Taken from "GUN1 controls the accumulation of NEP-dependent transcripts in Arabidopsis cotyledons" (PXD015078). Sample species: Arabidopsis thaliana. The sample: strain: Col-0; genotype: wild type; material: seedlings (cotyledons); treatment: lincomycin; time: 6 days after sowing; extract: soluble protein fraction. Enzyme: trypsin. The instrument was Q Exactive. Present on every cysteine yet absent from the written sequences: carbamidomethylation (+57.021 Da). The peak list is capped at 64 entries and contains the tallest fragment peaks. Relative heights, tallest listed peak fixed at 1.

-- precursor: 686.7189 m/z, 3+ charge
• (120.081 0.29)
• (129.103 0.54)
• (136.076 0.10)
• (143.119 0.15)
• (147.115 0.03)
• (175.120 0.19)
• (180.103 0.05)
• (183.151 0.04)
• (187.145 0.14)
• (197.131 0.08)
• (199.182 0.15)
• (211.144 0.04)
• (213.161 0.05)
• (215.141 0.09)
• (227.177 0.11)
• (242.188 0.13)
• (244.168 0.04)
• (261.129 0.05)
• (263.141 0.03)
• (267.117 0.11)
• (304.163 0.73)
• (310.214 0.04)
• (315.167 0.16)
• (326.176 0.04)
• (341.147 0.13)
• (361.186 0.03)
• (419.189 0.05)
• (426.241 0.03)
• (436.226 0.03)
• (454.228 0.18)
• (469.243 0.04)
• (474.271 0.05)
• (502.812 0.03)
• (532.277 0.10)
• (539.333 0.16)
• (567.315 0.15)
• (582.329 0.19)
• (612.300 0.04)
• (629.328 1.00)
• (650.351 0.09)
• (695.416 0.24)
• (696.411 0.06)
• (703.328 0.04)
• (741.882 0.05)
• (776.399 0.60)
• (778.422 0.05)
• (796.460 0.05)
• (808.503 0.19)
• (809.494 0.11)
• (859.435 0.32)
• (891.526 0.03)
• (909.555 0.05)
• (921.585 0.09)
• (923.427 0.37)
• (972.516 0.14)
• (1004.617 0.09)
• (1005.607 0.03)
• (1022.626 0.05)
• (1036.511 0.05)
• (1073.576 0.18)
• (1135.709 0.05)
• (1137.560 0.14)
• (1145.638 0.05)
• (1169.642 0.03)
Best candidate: LLKPGGELITLM[+15.9949]FPIDER, very strong
Mods: oxidation on M12
Share of listed intensity explained: 71%
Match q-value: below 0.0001
Observed mass: 2057.135 Da
Order taken from the database: K3-E7
Ions assigned:
- imm(F), 120.081
- y1, 175.120
- internal-PI-CO, 183.151
- internal-IT-CO, 187.145
- internal-IT-H2O, 197.131
- a2, 199.182
- internal-PI, 211.144
- internal-IT, 215.141
- b2, 227.177
- internal-LK, 242.188
- internal-LM[+15.9949], 261.129
- y2, 304.163
- y5^2, 315.167
- internal-PGGE, 341.147
- y3, 419.189
- internal-PGGEL, 454.228
- b10-H2O^2, 502.812
- y4, 532.277
- internal-PGGELI, 567.315
- y5-NH3, 612.300
- y5, 629.328
- b7, 695.416
- y6, 776.399
- b8, 808.503
- y7-CH4SO, 859.435
- b9, 921.585
- y7, 923.427
- y8-CH4SO, 972.516
- b10-H2O, 1004.617
- b10-NH3, 1005.607
- b10, 1022.626
- y8, 1036.511
- b11, 1135.709
- y9, 1137.560